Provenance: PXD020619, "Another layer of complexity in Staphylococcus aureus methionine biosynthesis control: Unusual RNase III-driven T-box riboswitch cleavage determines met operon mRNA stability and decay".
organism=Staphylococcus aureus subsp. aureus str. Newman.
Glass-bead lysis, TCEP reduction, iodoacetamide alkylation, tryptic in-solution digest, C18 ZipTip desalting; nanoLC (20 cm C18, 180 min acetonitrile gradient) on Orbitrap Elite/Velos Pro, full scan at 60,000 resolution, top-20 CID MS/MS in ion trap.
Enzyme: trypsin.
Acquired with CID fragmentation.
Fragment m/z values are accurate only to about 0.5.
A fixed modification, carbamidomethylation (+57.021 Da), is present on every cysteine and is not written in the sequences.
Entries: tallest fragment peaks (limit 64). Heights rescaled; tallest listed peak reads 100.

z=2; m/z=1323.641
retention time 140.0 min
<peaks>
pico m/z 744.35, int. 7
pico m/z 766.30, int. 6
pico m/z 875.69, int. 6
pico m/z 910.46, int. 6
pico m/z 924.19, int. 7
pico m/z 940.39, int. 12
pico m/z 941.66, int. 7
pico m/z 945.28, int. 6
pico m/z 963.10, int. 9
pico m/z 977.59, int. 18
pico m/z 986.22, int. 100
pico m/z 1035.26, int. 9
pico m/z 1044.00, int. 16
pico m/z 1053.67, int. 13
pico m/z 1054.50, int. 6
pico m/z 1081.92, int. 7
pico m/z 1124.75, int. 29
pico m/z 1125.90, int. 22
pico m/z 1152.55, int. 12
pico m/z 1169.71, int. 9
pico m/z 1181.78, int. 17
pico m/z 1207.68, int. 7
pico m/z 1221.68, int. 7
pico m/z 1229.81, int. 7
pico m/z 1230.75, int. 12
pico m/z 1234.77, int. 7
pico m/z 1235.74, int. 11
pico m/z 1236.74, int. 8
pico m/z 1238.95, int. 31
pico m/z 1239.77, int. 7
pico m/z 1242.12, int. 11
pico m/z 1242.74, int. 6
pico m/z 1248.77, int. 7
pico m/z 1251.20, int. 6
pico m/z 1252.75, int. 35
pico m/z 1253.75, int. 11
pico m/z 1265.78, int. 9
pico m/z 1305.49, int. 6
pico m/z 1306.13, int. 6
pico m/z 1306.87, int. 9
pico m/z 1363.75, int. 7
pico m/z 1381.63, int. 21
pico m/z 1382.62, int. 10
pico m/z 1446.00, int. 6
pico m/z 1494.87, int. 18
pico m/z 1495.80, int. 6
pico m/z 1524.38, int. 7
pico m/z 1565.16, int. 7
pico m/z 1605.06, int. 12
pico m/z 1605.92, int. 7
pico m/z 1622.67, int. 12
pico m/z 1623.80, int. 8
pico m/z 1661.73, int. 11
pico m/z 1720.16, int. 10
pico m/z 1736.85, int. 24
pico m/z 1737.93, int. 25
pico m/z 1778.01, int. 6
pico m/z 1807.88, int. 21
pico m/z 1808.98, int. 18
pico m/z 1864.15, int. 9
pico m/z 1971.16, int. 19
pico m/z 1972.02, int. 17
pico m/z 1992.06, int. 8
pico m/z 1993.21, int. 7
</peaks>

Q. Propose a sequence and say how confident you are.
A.
1. AVNLYDYANQLEQALRESEEYK	near certain

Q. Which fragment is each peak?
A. 986.22 [y16^2], 1252.75 [y10], 1238.95 [y20^2], 1124.75 [y9 or a10], 1737.93 [y14+i], 1736.85 [y14], 1381.63 [y11], 1807.88 [y15], 1971.16 [y16], 1494.87 [y12], 1808.98 [y15+i], 1181.78 [y19^2], 1972.02 [y16+i], 1053.67 [y8], 940.39 [y7], 1152.55 [b10], 1622.67 [y13], 1235.74 [y10-NH3], 1253.75 [y10+i], 1382.62 [y11+i], 1265.78 [b11], 1236.74 [y10-NH3+i], 1623.80 [y13+i], 1992.06 [b17], 1363.75 [y11-H2O], 1993.21 [b17+i], 1234.77 [y10-H2O], 1248.77 [b11-NH3], 910.46 [b8], 1054.50 [y8+i], 1495.80 [y12+i], 766.30 [y6-H2O]

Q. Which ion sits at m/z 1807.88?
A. m/z 1807.88 is y15: the last 15 residues (ANQLEQALRESEEYK), charge 1+.

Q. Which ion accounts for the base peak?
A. The ion observed at m/z 986.22 is y16^2. It represents the last 16 residues (YANQLEQALRESEEYK), charge 2+.

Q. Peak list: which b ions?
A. b8, b10, b11 and b17.

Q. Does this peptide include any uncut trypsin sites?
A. n = 1; after R16.